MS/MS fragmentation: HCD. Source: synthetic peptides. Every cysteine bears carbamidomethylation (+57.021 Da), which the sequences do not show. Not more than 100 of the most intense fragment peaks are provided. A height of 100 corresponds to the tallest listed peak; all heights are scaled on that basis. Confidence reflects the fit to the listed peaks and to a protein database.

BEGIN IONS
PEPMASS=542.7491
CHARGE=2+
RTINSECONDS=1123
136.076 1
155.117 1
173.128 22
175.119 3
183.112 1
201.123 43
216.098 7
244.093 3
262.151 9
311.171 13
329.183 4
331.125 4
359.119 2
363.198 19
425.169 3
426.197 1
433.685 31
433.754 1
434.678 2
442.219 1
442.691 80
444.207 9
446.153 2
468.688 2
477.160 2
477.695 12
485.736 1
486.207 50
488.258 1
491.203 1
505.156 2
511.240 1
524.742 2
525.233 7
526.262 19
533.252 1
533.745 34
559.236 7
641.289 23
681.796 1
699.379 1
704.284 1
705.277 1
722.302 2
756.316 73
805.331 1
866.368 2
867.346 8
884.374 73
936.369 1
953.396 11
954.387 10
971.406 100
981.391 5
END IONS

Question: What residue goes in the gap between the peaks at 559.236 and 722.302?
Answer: Here the gap is 163.066, a match for tyrosine (Y) with its residue mass of 163.063.

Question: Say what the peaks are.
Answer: {"136.076": "Y immonium", "173.128": "a2+", "175.119": "y1+", "183.112": "b2-H2O+", "201.123": "b2+", "216.098": "SQ internal", "244.093": "QD internal", "262.151": "y2+", "311.171": "b3-H2O+", "329.183": "b3+", "331.125": "SQD internal", "359.119": "QDD internal", "363.198": "y3+", "426.197": "b4-H2O+", "433.685": "y7-H2O++", "442.691": "y7++", "444.207": "b4+", "446.153": "SQDD internal", "477.695": "y8-NH3++", "486.207": "y8++", "526.262": "y4+", "533.745": "p-H2O++", "559.236": "b5+", "641.289": "y5+", "704.284": "b6-H2O+", "705.277": "b6-NH3+", "722.302": "b6+", "756.316": "y6+", "805.331": "b7-H2O+", "866.368": "y7-H2O+", "867.346": "y7-NH3+", "884.374": "y7+", "953.396": "y8-H2O+", "954.387": "y8-NH3+", "971.406": "y8+"}

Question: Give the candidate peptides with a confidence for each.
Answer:
#1 ISQDDYTSR (very high, 99%)

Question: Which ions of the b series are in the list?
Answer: b2, b3, b4, b5 and b6.